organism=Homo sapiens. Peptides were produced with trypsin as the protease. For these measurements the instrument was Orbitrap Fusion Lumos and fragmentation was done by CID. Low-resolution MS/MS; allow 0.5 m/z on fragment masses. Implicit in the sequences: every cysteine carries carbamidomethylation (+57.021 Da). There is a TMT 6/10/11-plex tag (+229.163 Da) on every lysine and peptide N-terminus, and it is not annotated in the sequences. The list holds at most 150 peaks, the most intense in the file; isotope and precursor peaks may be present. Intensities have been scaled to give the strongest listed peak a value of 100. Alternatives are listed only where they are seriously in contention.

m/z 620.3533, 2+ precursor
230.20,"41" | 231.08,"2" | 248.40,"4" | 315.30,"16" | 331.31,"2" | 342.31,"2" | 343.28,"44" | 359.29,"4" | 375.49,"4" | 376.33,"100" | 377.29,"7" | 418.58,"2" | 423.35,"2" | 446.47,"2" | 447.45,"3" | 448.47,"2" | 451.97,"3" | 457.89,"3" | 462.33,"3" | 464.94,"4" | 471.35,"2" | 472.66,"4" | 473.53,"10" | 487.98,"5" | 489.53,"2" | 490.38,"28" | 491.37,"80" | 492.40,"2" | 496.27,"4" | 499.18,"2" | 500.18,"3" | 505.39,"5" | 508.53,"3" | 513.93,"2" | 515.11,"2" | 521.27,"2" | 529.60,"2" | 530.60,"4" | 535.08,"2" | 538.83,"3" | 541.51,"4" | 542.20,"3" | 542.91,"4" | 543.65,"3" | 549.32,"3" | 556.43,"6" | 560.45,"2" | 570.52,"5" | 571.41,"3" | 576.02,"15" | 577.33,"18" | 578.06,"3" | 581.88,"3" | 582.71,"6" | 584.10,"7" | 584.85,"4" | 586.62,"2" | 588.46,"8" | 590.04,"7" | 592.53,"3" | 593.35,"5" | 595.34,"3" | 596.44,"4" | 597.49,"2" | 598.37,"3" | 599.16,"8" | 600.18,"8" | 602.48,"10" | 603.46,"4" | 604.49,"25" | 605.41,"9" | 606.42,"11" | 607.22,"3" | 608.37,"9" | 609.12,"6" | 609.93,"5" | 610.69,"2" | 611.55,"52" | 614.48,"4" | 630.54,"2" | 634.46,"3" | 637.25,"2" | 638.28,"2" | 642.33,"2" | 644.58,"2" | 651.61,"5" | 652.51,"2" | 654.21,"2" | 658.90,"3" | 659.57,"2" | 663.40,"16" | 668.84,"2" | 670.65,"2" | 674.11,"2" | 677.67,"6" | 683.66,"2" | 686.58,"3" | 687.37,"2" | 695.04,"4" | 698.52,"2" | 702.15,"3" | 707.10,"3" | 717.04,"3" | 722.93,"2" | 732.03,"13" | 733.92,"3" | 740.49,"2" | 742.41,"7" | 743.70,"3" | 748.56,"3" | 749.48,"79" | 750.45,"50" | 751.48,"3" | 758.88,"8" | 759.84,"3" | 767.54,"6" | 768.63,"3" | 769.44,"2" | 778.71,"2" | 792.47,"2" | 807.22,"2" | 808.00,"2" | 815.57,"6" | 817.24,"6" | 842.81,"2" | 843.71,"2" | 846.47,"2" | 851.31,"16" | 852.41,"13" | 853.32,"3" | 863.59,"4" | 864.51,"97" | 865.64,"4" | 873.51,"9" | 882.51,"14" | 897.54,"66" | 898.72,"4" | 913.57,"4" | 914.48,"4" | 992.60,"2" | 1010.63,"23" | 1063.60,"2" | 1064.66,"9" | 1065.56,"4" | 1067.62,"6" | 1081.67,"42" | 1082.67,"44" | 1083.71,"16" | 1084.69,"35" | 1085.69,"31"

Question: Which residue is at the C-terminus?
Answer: K, lysine.

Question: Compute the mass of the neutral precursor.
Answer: 1238.692 Da. Working: subtract the proton mass 1.00728 from the m/z, then multiply by 2.

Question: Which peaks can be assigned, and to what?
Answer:
| m/z | ion |
|---|---|
| 376.33 | y1 +K |
| 491.37 | y2 +D |
| 606.42 | y3 +D |
| 663.40 | y4 +G |
| 750.45 | y5 +S |
| 897.54 | y6 +F |
| 343.28 | b1 +L |
| 490.38 | b2 +F |
| 577.33 | b3 +S |
| 634.46 | b4 +G |
| 749.48 | b5 +D |
| 864.51 | b6 +D |
| 359.29 | y1-NH3 |
| 315.30 | a1 |
| 611.55 | p-H2O^2 |
| 377.29 | y1 13C |
| 492.40 | y2 13C |
| 751.48 | y5 13C |
| 865.64 | b6 13C |
| 898.72 | y6 13C |

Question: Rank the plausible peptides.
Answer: LFSGDDK
Estimated probability: 99%

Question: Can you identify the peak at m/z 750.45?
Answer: m/z 750.45 is identified as y5, representing the last 5 residues (SGDDK), charge 1+.